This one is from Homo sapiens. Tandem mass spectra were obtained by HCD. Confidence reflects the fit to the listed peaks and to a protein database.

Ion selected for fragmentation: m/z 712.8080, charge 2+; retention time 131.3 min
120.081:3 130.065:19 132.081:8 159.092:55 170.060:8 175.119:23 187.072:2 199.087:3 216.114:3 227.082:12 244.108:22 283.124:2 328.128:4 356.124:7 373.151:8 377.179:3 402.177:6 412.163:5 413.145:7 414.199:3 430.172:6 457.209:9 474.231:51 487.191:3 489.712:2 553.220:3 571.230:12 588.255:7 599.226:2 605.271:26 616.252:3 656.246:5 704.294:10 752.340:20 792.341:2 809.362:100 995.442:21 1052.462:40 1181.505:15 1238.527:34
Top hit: WGEGWGFMPSDR (0.99)
Elemental formula: C65H85N17O18S
Monoisotopic mass: 1423.5979 Da
Mass error: +2.5 ppm
Intensity explained: 83%
Residues the ladder does not order: S10-D11
Ions assigned:
120.081  imm F
159.092  imm W
175.119  y1
187.072  internal GE
216.114  a2
244.108  b2
373.151  b3
377.179  y3
402.177  a4
412.163  b4-H2O
430.172  b4
457.209  y4-NH3
474.231  y4
489.712  y8-NH3^2+
588.255  a5
605.271  y5
616.252  b5
704.294  precursor-NH3^2+
752.340  y6
792.341  y7-NH3
809.362  y7
995.442  y8
1052.462  y9
1181.505  y10
1238.527  y11